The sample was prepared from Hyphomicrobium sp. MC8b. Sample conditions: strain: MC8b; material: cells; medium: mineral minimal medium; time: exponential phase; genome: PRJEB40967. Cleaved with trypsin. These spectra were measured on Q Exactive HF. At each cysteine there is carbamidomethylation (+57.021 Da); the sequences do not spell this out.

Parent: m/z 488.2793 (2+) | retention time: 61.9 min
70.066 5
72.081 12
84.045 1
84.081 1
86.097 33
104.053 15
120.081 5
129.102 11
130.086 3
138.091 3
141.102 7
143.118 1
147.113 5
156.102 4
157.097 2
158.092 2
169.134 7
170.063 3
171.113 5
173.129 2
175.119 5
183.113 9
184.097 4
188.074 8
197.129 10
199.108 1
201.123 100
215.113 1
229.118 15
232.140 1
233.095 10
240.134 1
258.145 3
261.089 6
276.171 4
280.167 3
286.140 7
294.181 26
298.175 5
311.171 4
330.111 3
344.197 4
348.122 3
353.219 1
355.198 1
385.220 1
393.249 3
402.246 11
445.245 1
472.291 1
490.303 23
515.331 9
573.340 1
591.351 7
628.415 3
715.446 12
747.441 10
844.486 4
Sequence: DLGVTPVFK
Probability: 0.99
PTMs: none
Monoisotopic mass: 974.5437 Da
Precursor error: +0.4 ppm
Bonds covered: 7 of 8
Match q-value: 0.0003
Protein match: Carbamoyl phosphate synthase large chain (carB, N0B6J0)
Residues: 520-528
Neutral mass: 974.544 Da
Residues whose order the peaks leave open: D1-L2
Fragment ions:
* 147.113 = y1+
* 294.181 = y2+
* 393.249 = y3+
* 490.303 = y4+
* 591.351 = y5+
* 747.441 = y7+
* 229.118 = b2+
* 286.140 = b3+
* 129.102 = y1-H2O+
* 130.086 = y1-NH3+
* 276.171 = y2-H2O+
* 472.291 = y4-H2O+
* 573.340 = y5-H2O+
* 201.123 = a2+
* 258.145 = a3+
* 143.118 = int(LG-CO)
* 157.097 = int(GV)
* 169.134 = int(PV-CO)
* 171.113 = int(LG)
* 197.129 = int(PV)
* 199.108 = int(TP)
* 280.167 = int(VTP-H2O)
* 298.175 = int(VTP)
* 344.197 = int(PVF)
* 355.198 = int(GVTP)
* 445.245 = int(TPVF)
* 70.066 = Imm-P
* 72.081 = Imm-V
* 84.081 = Imm-K-NH3
* 86.097 = Imm-L/I
* 120.081 = Imm-F